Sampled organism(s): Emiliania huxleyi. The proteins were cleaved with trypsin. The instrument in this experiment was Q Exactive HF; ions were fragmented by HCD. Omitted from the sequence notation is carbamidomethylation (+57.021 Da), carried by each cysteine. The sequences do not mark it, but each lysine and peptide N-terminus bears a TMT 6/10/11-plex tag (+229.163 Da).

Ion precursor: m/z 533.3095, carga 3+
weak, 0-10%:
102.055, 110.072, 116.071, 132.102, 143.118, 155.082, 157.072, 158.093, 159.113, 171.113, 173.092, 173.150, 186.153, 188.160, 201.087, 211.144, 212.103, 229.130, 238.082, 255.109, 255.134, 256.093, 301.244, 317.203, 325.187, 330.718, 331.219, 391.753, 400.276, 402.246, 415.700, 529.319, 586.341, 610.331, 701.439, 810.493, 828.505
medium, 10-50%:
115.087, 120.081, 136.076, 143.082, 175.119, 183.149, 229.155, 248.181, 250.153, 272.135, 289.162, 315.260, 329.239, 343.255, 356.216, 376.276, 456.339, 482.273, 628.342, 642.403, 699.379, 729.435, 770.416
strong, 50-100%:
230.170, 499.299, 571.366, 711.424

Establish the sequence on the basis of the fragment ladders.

Precursor record: m/z 533.3095 | charge 3+ | neutral mass 1596.907 Da.

The y ions, taken from the C-terminus, build up from water plus a proton (19.018):
y1 175.119: +156.101 = R
y2 289.162: +114.043 = N
y3 402.246: +113.084 = L/I
y4 499.299: +97.053 = P
y5 628.342: +129.043 = E
y6 699.379: +71.037 = A
y7 770.416: +71.037 = A
The whole peptide (MH+) lies 827.50 above the last y ion, matching a gap that this step does not resolve

b series, read from the N-terminus, starting from a proton (1.007):
b1 343.255: +342.248 = L/I with the terminal +229.16
b2 456.339: +113.084 = L/I
b3 571.366: +115.027 = D
b4 642.403: +71.037 = A
b5 729.435: +87.032 = S
b6 828.505: +99.070 = V

The match is ILDASVAAEPINR (calculated mass 1596.904 Da). The ladders do not distinguish L from I.

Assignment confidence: 99%
Peaks accounted for:
102.055  imm(E)
115.087  AA-CO internal
143.082  AA internal
143.118  VA-CO internal
158.093  y(1)-NH3
171.113  VA internal
173.092  AE-CO internal
175.119  y(1)
183.149  PI-CO internal
201.087  AE internal
211.144  PI internal
230.170  tag ion
250.153  y(4)^2
272.135  y(2)-NH3
289.162  y(2)
315.260  a(1)
325.187  PIN internal
343.255  b(1)
402.246  y(3)
456.339  b(2)
482.273  y(4)-NH3
499.299  y(4)
571.366  b(3)
610.331  y(5)-H2O
628.342  y(5)
642.403  b(4)
699.379  y(6)
701.439  a(5)
711.424  b(5)-H2O
729.435  b(5)
770.416  y(7)
810.493  b(6)-H2O
828.505  b(6)